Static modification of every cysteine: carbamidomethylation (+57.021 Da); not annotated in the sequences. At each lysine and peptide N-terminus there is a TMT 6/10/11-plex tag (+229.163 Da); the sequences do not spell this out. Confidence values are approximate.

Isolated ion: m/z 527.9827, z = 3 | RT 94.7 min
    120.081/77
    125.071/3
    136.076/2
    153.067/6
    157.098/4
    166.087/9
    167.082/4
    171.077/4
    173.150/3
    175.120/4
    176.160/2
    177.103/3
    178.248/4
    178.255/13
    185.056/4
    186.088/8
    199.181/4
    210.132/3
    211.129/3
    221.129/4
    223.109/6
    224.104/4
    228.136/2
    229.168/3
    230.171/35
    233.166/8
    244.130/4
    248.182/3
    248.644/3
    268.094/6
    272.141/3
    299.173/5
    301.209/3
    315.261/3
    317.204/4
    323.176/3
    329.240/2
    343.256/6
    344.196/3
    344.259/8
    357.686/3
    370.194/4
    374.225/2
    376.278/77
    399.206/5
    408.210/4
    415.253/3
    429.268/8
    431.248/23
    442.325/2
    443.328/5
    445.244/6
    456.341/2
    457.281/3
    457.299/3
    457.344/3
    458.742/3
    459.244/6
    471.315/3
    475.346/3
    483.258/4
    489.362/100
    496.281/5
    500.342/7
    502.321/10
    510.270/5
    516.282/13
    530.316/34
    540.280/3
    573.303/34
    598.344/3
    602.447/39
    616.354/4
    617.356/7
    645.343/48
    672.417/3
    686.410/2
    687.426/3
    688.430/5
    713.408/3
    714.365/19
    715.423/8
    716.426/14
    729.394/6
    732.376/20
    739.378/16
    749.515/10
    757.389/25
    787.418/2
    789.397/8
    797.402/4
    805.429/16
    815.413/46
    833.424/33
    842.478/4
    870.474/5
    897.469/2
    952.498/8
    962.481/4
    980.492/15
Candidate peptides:
#1 SGGVDSTFLLK, probability 99%
Molecular formula: C66[13C]8H122N14[15N]2O21 | Precursor error: +5.3 ppm | Matched intensity: 60% | Bond coverage: 10 of 10 | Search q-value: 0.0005 | Observed mass: 1580.926 Da | Cleavage: one end was not made by the enzyme | Order not shown by the fragments: none
Fragment matches:
ion	m/z
y2	489.362
y1	376.278
immonium F	120.081
b5	645.343
b7-H2O	815.413
y3	602.447
tag ion	230.171
b4	530.316
b7	833.424
b3	431.248
b6	732.376
b6-H2O	714.365
a7	805.429
b8	980.492
a4	502.321
y4	749.515
a8	952.498
b1	317.204
b8-H2O	962.481
internal-GV	157.098
b2	374.225

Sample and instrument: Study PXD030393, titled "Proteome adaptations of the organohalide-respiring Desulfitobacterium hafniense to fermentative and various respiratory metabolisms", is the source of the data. Sample organism: Desulfitobacterium hafniense DCB-2. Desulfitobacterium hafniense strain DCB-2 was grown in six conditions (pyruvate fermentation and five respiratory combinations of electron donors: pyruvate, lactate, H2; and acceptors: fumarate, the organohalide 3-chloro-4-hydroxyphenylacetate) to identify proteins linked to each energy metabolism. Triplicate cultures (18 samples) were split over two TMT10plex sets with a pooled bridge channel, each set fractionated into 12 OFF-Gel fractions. Recorded for this sample: strain: DCB-2; material: cells; extract: OFF-Gel peptide fraction; fraction: 06. The sample was digested using trypsin. Instrument: Orbitrap Fusion Lumos (fragmentation by HCD).